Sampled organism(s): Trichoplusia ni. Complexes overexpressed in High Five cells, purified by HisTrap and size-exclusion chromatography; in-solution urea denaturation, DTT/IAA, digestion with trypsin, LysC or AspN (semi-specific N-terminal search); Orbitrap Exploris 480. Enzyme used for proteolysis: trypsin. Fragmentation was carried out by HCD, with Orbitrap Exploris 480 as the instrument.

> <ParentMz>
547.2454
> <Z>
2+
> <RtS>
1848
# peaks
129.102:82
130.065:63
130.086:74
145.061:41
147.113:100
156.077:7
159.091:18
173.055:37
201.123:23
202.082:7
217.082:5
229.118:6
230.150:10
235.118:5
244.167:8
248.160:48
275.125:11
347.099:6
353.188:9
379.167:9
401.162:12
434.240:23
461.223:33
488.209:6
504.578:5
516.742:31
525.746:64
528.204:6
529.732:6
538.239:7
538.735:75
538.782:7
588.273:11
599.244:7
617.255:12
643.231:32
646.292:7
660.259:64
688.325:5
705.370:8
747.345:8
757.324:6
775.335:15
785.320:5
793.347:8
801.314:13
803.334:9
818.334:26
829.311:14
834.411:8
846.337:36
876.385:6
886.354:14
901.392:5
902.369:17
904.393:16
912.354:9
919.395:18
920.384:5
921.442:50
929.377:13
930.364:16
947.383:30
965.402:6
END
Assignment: [+43.0058]-ESERDWTK
Confidence: highly likely
PTMs: carbamylation on the N-terminus
Chemical formula: C45H68N14O18
Taxon: Trichoplusia ni
Residues the ladder does not order: R4-D5
Annotated peaks:
y1-H2O	129.102
y1-NH3	130.086
a1	145.061
y1	147.113
Imm-W	159.091
b1	173.055
SE internal	217.082
y2-H2O	230.150
y2	248.160
y5^2	353.188
y3	434.240
y7^2	461.223
SERD internal	488.209
b4-NH3	528.204
prec-H2O^2	538.239
prec-NH3^2	538.735
b5-NH3	643.231
b5	660.259
y5	705.370
b6-NH3	829.311
y6	834.411
b6	846.337
a7	919.395
y7	921.442
b7-H2O	929.377
b7-NH3	930.364
b7	947.383